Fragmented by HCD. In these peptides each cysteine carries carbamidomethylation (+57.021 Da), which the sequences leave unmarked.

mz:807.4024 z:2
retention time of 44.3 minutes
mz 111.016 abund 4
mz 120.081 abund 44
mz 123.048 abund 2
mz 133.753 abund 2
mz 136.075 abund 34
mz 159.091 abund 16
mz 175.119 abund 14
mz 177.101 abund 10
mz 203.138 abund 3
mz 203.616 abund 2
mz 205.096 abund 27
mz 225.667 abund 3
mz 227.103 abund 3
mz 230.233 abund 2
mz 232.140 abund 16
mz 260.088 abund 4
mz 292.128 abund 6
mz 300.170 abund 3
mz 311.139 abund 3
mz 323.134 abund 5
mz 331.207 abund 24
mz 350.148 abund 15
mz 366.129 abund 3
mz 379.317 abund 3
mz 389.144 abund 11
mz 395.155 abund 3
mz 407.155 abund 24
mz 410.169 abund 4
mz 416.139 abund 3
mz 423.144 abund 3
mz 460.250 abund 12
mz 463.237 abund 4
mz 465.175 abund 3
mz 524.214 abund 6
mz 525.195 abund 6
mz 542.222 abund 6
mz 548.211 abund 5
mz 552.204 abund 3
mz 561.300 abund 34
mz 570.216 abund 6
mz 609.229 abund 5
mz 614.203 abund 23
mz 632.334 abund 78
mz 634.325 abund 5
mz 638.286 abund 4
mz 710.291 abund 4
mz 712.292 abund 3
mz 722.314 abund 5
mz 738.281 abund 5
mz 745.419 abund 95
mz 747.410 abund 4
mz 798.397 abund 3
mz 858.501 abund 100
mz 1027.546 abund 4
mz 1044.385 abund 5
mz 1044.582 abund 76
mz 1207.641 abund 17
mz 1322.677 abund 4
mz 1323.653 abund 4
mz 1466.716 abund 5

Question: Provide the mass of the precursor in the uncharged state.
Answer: (m/z − 1.00728) × 2 = 1612.790 Da.

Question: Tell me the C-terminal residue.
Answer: Arginine, symbol R.

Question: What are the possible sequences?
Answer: {"FGSDYWLLATEVGR": 0.99}

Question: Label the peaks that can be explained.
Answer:
ion	m/z
y8	858.501
y7	745.419
y6	632.334
y9	1044.582
F immonium	120.081
y5	561.300
Y immonium	136.075
b2	205.096
y3	331.207
b4	407.155
y10	1207.641
y2	232.140
W immonium	159.091
YW internal	350.148
y1	175.119
y4	460.250
b4-H2O	389.144
a2	177.101
b5	570.216
a5	542.222
b3	292.128
b6-H2O	738.281
y13	1466.716
y11	1322.677
GSD internal	260.088
y9-NH3	1027.546
b5-H2O	552.204
SDY internal	366.129
parent-H2O^2+	798.397
WL internal	300.170
DYW internal	465.175

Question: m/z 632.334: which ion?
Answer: The peak at m/z 632.334 is y6: the last 6 residues (ATEVGR), charge 1+.

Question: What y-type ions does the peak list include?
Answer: y1, y2, y3, y4, y5, y6, y7, y8, y9, y10, y11 and y13.

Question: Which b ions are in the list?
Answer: b2, b3, b4 and b5.

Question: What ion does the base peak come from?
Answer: m/z 858.501 is y8: the last 8 residues (LLATEVGR), charge 1+.